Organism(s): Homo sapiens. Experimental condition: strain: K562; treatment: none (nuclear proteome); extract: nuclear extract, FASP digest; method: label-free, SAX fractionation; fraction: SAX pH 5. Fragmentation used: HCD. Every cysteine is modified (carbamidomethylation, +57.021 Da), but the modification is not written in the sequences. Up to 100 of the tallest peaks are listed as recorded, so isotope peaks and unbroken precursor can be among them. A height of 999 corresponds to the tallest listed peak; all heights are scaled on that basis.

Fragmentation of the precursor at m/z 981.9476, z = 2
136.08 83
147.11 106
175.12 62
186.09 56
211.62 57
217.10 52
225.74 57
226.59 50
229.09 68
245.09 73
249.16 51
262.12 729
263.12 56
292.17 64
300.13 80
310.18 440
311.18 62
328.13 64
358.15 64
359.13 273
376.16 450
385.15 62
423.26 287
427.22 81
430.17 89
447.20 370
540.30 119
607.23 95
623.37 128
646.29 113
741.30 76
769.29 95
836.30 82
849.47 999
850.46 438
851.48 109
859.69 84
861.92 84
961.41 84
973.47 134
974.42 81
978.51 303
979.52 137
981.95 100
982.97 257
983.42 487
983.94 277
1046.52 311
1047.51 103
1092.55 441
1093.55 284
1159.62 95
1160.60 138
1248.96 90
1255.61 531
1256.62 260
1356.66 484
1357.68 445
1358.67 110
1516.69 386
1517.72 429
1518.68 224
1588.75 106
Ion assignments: 147.11 [y1+], 310.18 [y2+], 423.26 [y3+], 623.37 [y5+], 849.47 [y7+], 978.51 [y8+], 1092.55 [y9+], 1255.61 [y10+], 1356.66 [y11+], 1516.69 [y12+], 262.12 [b2+], 376.16 [b3+], 447.20 [b4+], 607.23 [b5+], 292.17 [y2-H2O+], 245.09 [b2-NH3+], 358.15 [b3-H2O+], 359.13 [b3-NH3+], 430.17 [b4-NH3+], 186.09 [internal NA], 229.09 [internal NN], 300.13 [internal NNA], 540.30 [internal PESLI], 136.08 [imm. Y], 263.12 [b2+ M+1], 311.18 [y2+ M+1], 979.52 [y8+ M+1], 1093.55 [y9+ M+1], 1256.62 [y10+ M+1]
Putative peptide: FNNACTYNEPESLIYK
Match confidence: 0.99
Alternative assignments: none
Mods: only the fixed ones | Elemental formula: C87H127N21O29S | Precursor mass error: -1.2 ppm | Matched intensity: 60% | Cleavages seen: 12 of 15 | Source protein: Protein polybromo-1 (PBRM1, Q86U86) | Location: 732-747 | Taxon: Homo sapiens | Observed mass: 1961.881 Da